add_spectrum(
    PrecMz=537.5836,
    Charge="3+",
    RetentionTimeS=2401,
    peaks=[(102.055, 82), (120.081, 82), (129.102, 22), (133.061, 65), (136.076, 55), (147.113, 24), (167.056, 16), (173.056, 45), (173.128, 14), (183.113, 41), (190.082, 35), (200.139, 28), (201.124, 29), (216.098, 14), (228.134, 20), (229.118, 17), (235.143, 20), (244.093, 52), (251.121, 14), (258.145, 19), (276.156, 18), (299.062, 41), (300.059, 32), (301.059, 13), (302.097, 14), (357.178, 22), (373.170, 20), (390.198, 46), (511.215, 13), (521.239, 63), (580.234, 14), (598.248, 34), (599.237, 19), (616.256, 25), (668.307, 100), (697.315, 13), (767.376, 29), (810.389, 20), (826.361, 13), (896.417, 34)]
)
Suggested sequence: QVADDSVEVFMNEK, high
Formula: C68H107N17O26S
Calculated mass: 1609.7294 Da
Share of listed intensity explained: 63%
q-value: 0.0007
Precursor neutral mass: 1609.729 Da
Order not shown by the fragments: Q1-V2, A3-S6
Annotation:
| m/z | ion |
|---|---|
| 102.055 | imm E |
| 120.081 | imm F |
| 129.102 | y1-H2O |
| 147.113 | y1 |
| 200.139 | a2 |
| 201.124 | int VE-CO |
| 216.098 | int NE-CO |
| 228.134 | b2 |
| 229.118 | int VE |
| 244.093 | int NE |
| 258.145 | y2-H2O |
| 276.156 | y2 |
| 302.097 | int ADD |
| 373.170 | y3-NH3 |
| 390.198 | y3 |
| 511.215 | b5-H2O |
| 521.239 | y4 |
| 598.248 | b6-H2O |
| 616.256 | b6 |
| 668.307 | y5 |
| 697.315 | b7-H2O |
| 767.376 | y6 |
| 826.361 | b8-H2O |
| 896.417 | y7 |

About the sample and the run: The peptides result from digestion with trypsin. Spectra were acquired by HCD fragmentation; the instrument was Q Exactive HF.